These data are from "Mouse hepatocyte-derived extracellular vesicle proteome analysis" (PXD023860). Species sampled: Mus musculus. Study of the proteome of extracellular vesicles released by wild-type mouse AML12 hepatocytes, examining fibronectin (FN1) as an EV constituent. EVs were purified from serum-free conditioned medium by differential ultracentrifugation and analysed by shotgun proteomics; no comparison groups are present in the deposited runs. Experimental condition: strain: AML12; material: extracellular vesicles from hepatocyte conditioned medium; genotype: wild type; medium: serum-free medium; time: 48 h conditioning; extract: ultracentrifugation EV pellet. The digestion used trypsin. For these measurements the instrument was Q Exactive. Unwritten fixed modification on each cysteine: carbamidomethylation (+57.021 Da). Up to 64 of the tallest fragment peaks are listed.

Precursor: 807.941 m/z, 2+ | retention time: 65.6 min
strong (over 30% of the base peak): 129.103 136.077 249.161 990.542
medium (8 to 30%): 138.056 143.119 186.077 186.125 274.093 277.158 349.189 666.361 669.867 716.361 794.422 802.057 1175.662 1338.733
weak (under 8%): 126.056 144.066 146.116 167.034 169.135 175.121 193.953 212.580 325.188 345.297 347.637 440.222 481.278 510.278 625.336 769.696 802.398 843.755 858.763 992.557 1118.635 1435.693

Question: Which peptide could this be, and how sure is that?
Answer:
1) YIYGKPVQGVAYTR | near certain

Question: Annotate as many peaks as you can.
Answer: 136.077 is imm Y | 175.121 is y1 | 186.125 is int. GK | 249.161 is a2 | 277.158 is b2 | 325.188 is int. PVQ | 349.189 is int. YGK | 440.222 is b3 | 481.278 is int. PVQGV | 510.278 is y4 | 625.336 is b5 | 666.361 is y6 | 669.867 is y12++ | 794.422 is y7 | 990.542 is y9 | 1118.635 is y10 | 1175.662 is y11 | 1338.733 is y12

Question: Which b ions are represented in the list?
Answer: b2, b3 and b5.

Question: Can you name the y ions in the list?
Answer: y1, y4, y6, y7, y9, y10, y11 and y12.